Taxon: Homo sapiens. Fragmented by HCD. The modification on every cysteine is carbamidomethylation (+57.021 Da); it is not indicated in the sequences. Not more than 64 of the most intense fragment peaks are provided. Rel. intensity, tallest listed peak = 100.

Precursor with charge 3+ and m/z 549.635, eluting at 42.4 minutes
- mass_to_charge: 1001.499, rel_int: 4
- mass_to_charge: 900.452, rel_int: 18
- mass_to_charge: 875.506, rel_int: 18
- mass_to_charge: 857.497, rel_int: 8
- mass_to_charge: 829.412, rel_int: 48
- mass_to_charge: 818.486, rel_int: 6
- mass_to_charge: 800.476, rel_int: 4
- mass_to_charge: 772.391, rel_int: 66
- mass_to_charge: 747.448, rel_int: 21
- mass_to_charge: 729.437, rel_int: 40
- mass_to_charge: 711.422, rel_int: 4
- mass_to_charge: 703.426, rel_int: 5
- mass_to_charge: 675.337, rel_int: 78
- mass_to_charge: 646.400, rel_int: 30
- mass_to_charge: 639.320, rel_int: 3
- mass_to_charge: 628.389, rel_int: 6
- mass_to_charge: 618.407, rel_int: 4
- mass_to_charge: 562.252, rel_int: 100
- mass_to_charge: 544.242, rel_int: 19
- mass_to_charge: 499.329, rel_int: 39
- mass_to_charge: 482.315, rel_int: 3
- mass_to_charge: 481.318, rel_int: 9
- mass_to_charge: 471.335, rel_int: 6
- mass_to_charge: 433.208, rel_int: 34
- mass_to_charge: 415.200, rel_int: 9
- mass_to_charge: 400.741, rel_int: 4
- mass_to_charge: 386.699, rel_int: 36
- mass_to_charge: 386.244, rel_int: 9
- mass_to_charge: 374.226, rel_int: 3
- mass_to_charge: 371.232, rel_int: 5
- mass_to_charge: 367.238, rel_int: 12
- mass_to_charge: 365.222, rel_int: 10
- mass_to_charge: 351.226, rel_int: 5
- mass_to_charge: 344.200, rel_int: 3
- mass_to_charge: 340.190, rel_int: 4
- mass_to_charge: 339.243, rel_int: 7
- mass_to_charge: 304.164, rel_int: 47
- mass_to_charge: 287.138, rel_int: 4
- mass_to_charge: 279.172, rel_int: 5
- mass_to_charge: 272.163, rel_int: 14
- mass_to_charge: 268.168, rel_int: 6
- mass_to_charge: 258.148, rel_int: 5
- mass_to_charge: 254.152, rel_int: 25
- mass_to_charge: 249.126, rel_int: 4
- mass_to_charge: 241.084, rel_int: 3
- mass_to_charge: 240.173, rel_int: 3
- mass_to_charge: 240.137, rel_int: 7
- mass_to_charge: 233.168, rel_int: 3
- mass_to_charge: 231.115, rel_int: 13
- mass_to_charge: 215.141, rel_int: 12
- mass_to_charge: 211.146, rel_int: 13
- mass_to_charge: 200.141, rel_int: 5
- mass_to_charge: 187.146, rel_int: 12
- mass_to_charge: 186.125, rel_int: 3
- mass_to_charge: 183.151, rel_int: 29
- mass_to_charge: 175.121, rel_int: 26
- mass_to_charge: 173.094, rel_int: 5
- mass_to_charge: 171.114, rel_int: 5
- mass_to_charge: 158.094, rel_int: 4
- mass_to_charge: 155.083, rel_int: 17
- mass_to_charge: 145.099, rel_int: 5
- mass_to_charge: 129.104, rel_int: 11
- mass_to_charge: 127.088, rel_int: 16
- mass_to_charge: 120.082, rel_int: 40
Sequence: KGSLLFTAGPLEEER - firm, 99%
Chemical formula: C73H119N19O24
Calculated mass: 1645.8675 Da
Share of listed intensity explained: 86%
Source protein: Biliverdin reductase A (BLVRA, P53004)
Position in protein: 147-161
Identified fragments:
m/z 120.082: immonium F
m/z 127.088: GP-CO internal
m/z 145.099: TA-CO internal
m/z 155.083: GP internal
m/z 158.094: y1-NH3
m/z 173.094: TA internal
m/z 175.121: y1
m/z 183.151: PL-CO internal
m/z 186.125: b2
m/z 211.146: PL internal
m/z 231.115: FT-H2O internal
m/z 240.137: GSL-H2O internal
m/z 249.126: FT internal
m/z 258.148: GSL internal
m/z 268.168: GPL internal
m/z 287.138: y2-NH3
m/z 304.164: y2
m/z 340.190: PLE internal
m/z 365.222: b7-H2O++
m/z 371.232: GSLL internal
m/z 374.226: b7++
m/z 386.244: b4
m/z 386.699: y6++
m/z 400.741: b8-H2O++
m/z 415.200: y3-H2O
m/z 433.208: y3
m/z 471.335: a5
m/z 481.318: b5-H2O
m/z 499.329: b5
m/z 544.242: y4-H2O
m/z 562.252: y4
m/z 618.407: a6
m/z 628.389: b6-H2O
m/z 646.400: b6
m/z 675.337: y5
m/z 729.437: b7-H2O
m/z 747.448: b7
m/z 772.391: y6
m/z 800.476: b8-H2O
m/z 818.486: b8
m/z 829.412: y7
m/z 857.497: b9-H2O
m/z 875.506: b9
m/z 900.452: y8
m/z 1001.499: y9